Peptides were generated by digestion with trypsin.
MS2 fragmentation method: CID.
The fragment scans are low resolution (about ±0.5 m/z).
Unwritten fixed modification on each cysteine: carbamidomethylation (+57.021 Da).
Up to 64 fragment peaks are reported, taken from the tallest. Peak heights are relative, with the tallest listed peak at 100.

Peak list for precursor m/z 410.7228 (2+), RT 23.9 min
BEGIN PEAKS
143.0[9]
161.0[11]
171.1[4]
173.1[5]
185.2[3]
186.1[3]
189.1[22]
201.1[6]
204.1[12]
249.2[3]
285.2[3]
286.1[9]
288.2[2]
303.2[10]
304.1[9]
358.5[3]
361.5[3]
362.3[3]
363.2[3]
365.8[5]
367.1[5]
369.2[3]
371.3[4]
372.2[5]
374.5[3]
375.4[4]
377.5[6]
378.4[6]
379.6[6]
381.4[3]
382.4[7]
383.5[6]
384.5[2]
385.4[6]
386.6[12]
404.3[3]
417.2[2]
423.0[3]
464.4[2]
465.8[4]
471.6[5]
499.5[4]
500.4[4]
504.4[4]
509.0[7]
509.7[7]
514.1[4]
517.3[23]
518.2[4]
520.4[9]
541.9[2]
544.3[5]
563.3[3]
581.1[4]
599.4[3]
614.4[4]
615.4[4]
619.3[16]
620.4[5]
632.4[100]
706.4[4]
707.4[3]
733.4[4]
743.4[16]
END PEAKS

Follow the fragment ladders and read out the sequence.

Charge 2+ and m/z 410.7228 put the neutral mass of the precursor at 819.431 Da.

The y-ion series, read from the C-terminus, with a start of 19.018 (water plus a proton):
y2 204.1: +185.1 = maybe A + N, or G + K/Q; order not shown
y3 303.2: +99.1 = V
y4 404.3: +101.1 = T
y5 517.3: +113.0 = L/I
y6 632.4: +115.1 = D
y7 733.4: +101.0 = T
What remains between the final y ion and the whole peptide (MH+)? 87.0 = S

b ladder, read from the N-terminal end, beginning with a proton (1.007):
b2 189.1: +188.1 = maybe G + M, or S + T; order not shown
b3 304.1: +115.0 = D
b4 417.2: +113.1 = L/I
b5 518.2: +101.0 = T
Final b -> MH+ less water: 284.2 = maybe F + H, or H + M(+15.99), or K/Q + R; order not shown

Together the steps give STDLTV<gap 185.1>, with each open stretch written as its mass. Mass does not tell L from I, so L stands for either.

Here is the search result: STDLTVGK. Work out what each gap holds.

- GK: calculated 185.116, observed 185.1
The peptide's calculated mass is 819.434 Da.

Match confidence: 0.99
Assigned peaks:
| m/z | ion |
|---|---|
| 204.1 | y2 |
| 303.2 | y3 |
| 404.3 | y4 |
| 517.3 | y5 |
| 632.4 | y6 |
| 733.4 | y7 |
| 189.1 | b2 |
| 304.1 | b3 |
| 417.2 | b4 |
| 518.2 | b5 |
| 186.1 | y2-H2O |
| 614.4 | y6-H2O |
| 171.1 | b2-H2O |
| 286.1 | b3-H2O |
| 599.4 | b6-H2O |
| 161.0 | a2 |